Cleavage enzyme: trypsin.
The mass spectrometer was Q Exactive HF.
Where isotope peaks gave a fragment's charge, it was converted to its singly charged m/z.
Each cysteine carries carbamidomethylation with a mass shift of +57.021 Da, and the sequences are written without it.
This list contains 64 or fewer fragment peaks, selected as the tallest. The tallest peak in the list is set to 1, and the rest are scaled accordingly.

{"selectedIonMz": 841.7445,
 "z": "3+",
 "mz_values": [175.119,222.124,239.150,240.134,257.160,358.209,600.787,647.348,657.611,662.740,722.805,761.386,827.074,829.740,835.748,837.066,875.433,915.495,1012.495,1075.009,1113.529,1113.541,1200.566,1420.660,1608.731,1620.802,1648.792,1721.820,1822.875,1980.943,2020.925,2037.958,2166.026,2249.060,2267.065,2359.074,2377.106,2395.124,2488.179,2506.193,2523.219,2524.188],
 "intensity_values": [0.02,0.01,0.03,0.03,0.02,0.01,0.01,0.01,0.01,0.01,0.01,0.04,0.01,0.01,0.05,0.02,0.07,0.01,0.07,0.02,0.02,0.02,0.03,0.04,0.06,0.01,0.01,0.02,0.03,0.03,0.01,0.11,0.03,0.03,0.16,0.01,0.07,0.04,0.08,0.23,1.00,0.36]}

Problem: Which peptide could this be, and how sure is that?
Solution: KQTQGGTTLSTGYSTHNNANSSLR (firm, 99%)

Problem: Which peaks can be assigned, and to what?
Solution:
y1	175.119
y6	647.348
y7	761.386
y8	875.433
y9	1012.495
y10	1113.541
y11	1200.566
y11^2	600.787
y13	1420.660
y15	1608.731
y16	1721.820
y17	1822.875
y19	1980.943
y20	2037.958
y21	2166.026
y22	2267.065
y23	2395.124
b2	257.160
b3	358.209
b9	915.495
b16	1648.792
b21^2	1075.009
y20-NH3	2020.925
y22-H2O	2249.060
y23-H2O	2377.106
b2-H2O	239.150
b2-NH3	240.134
a16	1620.802
parent-H2O^3	835.748
parent	2523.219

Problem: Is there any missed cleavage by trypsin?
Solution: 1 missed: after K1.

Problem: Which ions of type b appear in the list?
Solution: b2, b3, b9, b16 and b21.

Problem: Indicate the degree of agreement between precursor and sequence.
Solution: Error in ppm: +0.3 (calculated m/z 841.7443).

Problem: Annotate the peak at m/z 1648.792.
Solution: Peak m/z 1648.792 -> b16: the first 16 residues (KQTQGGTTLSTGYSTH), charge 1+.